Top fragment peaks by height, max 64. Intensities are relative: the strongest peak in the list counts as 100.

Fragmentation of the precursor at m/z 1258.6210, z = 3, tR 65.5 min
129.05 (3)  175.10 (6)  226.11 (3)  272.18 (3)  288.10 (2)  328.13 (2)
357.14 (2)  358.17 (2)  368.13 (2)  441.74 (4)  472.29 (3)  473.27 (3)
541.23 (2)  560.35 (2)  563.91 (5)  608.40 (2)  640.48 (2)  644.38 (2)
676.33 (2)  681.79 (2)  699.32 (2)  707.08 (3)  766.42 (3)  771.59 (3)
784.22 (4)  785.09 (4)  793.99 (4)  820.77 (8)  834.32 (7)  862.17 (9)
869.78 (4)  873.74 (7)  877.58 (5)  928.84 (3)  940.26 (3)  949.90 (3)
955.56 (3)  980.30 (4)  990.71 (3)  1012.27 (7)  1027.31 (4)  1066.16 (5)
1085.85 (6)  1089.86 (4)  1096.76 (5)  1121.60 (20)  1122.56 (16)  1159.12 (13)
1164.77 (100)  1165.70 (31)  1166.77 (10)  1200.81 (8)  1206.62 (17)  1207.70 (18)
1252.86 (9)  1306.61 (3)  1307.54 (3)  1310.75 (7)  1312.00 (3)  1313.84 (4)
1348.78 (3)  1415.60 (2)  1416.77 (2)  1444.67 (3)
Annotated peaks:
ion	m/z
y1+ +R	175.10
y4+ +PSL	472.29
y8++	441.74
y10++ +PF	563.91
y17++	877.58
y20++ +PTA	1012.27
y21++ +F	1085.85
y36+++	1206.62
b10+	980.30
b14+	1415.60
y3-H2O+	357.14
b14+ iso1	1416.77
Peptide call: RVSTSAFGSSNSSFSTFPTASPGSLGEPFPANKPSLR isolated at M+1 25%; else RVSTSAFGSSN(deam)SSFSTFPTASPGSLGEPFPANKPSLR 20%; else RVSTSAFGSSNSSFSTFPTASPGSLGEPFPAN(deam)KPSLR 10%; else R(cit)VSTSAFGSSNSSFSTFPTASPGSLGEPFPANKPSLR 5%

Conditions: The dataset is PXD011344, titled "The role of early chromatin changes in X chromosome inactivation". Origin (species): Mus musculus. Recorded for this sample: strain: TX1072 female embryonic stem cell line or derived clone; material: embryonic stem cell nuclear extract; extract: anti-FLAG immunoprecipitation, on-bead digest. Protease for the digest: trypsin. Measured on Orbitrap Fusion (HCD). Fragment m/z values are accurate only to about 0.5.